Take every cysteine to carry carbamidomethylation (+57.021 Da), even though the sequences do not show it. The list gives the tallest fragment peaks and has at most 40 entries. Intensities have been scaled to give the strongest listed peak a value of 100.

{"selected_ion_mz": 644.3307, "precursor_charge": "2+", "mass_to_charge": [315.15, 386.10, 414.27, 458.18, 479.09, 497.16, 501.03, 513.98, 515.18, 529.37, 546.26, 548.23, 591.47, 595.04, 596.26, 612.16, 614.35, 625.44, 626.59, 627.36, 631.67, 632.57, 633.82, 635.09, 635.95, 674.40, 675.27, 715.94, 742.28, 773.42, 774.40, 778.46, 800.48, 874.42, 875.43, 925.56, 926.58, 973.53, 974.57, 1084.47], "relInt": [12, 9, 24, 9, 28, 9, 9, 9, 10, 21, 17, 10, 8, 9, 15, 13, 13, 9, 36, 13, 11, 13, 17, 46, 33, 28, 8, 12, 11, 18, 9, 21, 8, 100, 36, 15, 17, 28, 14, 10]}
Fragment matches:
546.26 y5
674.40 y6 +Q
773.42 y7 +V
874.42 y8 +T
973.53 y9 +V
315.15 b4
515.18 b6 +VT
614.35 b7 +V
742.28 b8 +Q
1084.47 b11 +NLD
497.16 b6-H2O
596.26 b7-H2O
414.27 b5 or y4-H2O
635.09 precursor-H2O²⁺
675.27 y6 13C
774.40 y7 13C
875.43 y8 13C
974.57 y9 13C
ID: N[Deamidated]GAAVTVQNLDGK, probability 0.95
Modified residues: deamidation on N1; Molecular formula: C53H90N16O21; Monoisotopic mass: 1286.6466 Da; Intensity explained: 55%; Bonds covered: 6 of 12; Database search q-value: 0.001; Residues whose order the peaks leave open: N1-A4, N9-D11, G12-K13

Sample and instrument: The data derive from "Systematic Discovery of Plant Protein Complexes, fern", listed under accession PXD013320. Sample source (organism): Ceratopteris richardii. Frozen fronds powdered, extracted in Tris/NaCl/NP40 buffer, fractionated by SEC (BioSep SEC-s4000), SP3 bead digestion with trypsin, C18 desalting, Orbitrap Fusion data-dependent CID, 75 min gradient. Conditions of this sample: run type: fraction series; material: frond extract; extract: native extract, size exclusion chromatography. Digested with trypsin. Acquired on Orbitrap Fusion. Low-resolution MS/MS; allow 0.5 m/z on fragment masses.